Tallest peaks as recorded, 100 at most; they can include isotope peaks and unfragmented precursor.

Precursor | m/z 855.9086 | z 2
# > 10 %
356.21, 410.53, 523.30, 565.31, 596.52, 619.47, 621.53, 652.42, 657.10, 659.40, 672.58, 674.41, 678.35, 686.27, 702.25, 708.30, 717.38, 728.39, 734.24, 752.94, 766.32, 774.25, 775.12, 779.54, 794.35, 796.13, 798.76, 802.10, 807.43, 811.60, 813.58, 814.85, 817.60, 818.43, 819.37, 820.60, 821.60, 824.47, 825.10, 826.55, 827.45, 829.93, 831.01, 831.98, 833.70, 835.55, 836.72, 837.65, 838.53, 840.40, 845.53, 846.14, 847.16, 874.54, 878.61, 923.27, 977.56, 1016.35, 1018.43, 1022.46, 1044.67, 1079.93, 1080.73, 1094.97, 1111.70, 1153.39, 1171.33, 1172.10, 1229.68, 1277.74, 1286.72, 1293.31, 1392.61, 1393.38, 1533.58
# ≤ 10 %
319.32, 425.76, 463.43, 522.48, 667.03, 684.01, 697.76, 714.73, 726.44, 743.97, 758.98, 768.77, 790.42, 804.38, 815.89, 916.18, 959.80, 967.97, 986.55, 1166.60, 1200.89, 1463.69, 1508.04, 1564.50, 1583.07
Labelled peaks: 319.32 is y3 +ATK | 817.60 is y8 | 977.56 is y9 +C(+57.02) | 1171.33 is y11 +GD(+21.98) | 678.35 is y13^2+ +AL | 820.60 is y16^2+ +NAV | 356.21 is b4 | 734.24 is b8 | 1022.46 is b10 +C(+57.02)Q | 1277.74 is b13 +AAI | 1392.61 is b14 +D | 1463.69 is b15 +A | 523.30 is b6-17 | 717.38 is b8-17 | 847.16 is prec-18^2+
Suggested sequence: ANAVALGDC(+57.02)QAAIDATK with a sodium ion in place of a proton (+21.982 Da); the site is not settled
P(correct): 90%
Taxon: Serendipita vermifera

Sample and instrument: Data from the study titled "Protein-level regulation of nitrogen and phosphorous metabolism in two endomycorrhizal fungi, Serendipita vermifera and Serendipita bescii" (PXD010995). This one is from Serendipita vermifera MAFF 305830. The sample: method: 2D LC-MS/MS, LTQ Orbitrap. Enzyme used for proteolysis: trypsin. Fragment m/z values are accurate only to about 0.5.